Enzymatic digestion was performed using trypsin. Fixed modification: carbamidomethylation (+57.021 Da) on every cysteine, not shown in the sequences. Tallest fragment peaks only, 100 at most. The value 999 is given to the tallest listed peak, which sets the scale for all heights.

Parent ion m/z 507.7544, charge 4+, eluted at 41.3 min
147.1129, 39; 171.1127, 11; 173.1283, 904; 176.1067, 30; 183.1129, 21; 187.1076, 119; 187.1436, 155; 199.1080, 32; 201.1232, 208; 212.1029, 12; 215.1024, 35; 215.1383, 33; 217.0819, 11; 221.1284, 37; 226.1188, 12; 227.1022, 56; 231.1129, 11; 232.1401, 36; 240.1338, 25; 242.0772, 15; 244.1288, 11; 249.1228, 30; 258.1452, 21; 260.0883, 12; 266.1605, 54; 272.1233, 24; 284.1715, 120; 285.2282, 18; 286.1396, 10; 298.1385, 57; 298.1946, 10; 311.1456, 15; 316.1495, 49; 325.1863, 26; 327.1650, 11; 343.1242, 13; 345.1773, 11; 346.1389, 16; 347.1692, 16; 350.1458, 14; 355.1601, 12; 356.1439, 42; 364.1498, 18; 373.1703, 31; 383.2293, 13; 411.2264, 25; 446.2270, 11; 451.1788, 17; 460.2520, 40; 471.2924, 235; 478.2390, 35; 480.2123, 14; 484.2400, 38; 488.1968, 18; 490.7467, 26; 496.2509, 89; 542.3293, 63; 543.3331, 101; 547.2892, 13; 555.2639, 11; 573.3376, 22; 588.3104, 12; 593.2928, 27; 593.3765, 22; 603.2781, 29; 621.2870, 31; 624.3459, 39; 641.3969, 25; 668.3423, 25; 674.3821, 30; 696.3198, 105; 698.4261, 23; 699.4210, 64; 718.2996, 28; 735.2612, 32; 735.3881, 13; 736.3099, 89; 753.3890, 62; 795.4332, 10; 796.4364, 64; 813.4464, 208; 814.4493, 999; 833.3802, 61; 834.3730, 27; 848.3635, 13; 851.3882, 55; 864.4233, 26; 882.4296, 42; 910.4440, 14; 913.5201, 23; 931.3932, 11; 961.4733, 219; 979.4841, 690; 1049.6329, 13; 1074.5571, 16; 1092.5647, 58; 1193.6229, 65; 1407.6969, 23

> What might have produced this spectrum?
1. FTDSGIDVTLPEEKPDHK, firm, 99%

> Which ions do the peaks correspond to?
147.1129 = y1, 221.1284 = a2, 231.1129 = b2-18, 240.1338 = internal SGI-18, 242.0772 = internal DSG-18, 249.1228 = b2, 258.1452 = internal SGI, 260.0883 = internal DSG, 266.1605 = y2-18, 284.1715 = y2, 286.1396 = internal GID, 298.1385 = internal DVT-18, 316.1495 = internal DVT, 327.1650 = y8(3+), 346.1389 = b3-18, 350.1458 = internal PDH, 356.1439 = internal PEE, 364.1498 = b3, 373.1703 = internal DSGI, 451.1788 = b4, 478.2390 = y4-18, 484.2400 = internal PEEK, 496.2509 = y4, 588.3104 = y10-18(2+), 593.2928 = a6, 603.2781 = b6-18, 621.2870 = b6, 624.3459 = y5, 696.3198 = internal PEEKPD, 718.2996 = b7-18, 736.3099 = b7, 753.3890 = y6, 864.4233 = y7-18, 882.4296 = y7, 961.4733 = y8-18, 979.4841 = y8, 1074.5571 = y9-18, 1092.5647 = y9, 1193.6229 = y10, 1407.6969 = y12
Probable co-eluting peptide: M(ox)YHSEAITLLDGR/3 at m/z 507.92, with 232.1401 = y2, 347.1692 = y3, 460.2520 = y4, 573.3376 = y5, 674.3821 = y6, 848.3635 = b7